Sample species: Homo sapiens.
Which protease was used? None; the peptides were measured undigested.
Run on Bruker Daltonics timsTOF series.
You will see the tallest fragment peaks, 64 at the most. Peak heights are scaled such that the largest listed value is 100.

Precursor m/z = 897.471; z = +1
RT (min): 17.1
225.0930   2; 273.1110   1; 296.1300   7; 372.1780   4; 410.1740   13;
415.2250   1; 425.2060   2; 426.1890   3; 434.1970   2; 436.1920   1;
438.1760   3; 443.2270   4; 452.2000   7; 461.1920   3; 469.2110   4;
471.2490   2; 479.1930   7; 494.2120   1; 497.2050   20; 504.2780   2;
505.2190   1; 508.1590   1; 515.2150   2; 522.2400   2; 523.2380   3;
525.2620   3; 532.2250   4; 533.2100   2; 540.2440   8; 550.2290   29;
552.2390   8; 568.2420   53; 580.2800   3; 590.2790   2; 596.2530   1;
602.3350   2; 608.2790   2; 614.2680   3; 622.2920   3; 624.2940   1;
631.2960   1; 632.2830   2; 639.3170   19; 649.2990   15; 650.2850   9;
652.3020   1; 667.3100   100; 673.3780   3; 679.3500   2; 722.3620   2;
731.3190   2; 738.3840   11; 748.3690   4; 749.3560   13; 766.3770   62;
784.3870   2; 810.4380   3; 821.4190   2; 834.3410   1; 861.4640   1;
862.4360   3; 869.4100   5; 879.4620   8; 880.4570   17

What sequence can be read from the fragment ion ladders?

The precursor at m/z 897.471 with charge 1+ has a neutral mass of 896.464 Da.

b series, read from the N-terminus, starting from a proton (1.007):
b2 225.0930: +224.0857 = perhaps H + S (order unknown)
b3 296.1300: +71.0370 = A
b4 410.1740: +114.0440 = N
b5 497.2050: +87.0310 = S
b6 568.2420: +71.0370 = A
b7 667.3100: +99.0680 = V
b8 766.3770: +99.0670 = V
Final b -> MH+ less water: 113.08 = L/I

What the steps support is <224.0857>ANSAVVL; they leave the rest open. Any L could be I.

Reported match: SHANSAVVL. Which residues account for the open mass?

224.0857 = SH (calculated 224.091)
Calculated mass 896.472 Da; observed 896.464 Da.

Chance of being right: 99%
Interpreted peaks: 225.0930 b2, 296.1300 b3, 372.1780 int NSAV, 410.1740 b4, 469.2110 a5, 479.1930 b5-H2O, 497.2050 b5, 540.2440 a6, 550.2290 b6-H2O, 568.2420 b6, 639.3170 a7, 649.2990 b7-H2O, 650.2850 b7-NH3, 667.3100 b7, 673.3780 y7, 738.3840 a8, 748.3690 b8-H2O, 749.3560 b8-NH3, 766.3770 b8, 810.4380 y8, 879.4620 precursor-H2O